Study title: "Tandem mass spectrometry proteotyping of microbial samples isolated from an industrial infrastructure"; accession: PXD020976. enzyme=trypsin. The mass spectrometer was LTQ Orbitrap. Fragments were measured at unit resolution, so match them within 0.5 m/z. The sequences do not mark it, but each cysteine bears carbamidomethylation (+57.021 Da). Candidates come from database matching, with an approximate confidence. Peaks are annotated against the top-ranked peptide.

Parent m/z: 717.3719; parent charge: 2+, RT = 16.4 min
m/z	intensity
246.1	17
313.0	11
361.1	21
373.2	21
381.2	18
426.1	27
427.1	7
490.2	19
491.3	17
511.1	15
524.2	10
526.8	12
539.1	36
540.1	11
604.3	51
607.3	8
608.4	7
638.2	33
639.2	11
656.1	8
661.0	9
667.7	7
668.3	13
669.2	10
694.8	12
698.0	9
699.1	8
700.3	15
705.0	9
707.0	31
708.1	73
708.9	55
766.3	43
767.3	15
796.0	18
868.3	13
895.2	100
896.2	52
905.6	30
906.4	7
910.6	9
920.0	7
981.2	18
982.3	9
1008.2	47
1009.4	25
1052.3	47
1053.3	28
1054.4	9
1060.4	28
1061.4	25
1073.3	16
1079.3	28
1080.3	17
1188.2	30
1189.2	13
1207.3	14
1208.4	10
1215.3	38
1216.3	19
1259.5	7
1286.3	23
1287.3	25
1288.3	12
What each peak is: 246.1 (y2), 361.1 (y3), 426.1 (b5), 427.1 (b5 iso1), 524.2 (y4), 539.1 (b6), 540.1 (b6 iso1), 604.3 (y11(2+)), 638.2 (y5), 639.2 (y5 iso1), 668.3 (b7), 708.1 (prec-H2O(2+)), 766.3 (y6), 767.3 (y6 iso1), 895.2 (y7), 896.2 (y7 iso1), 1008.2 (y8), 1009.4 (y8 iso1), 1073.3 (b10), 1079.3 (y9), 1080.3 (y9 iso1), 1207.3 (y11), 1208.4 (y11 iso1), 1259.5 (b12)
Match: ILGAAIEQNYDAR
Chance of being right: 99%
Modifications: none; Molecular formula: C62H100N18O21; Precursor mass error: -1.3 ppm; Cleavages seen: 10 of 12; Order not shown by the fragments: G3-A4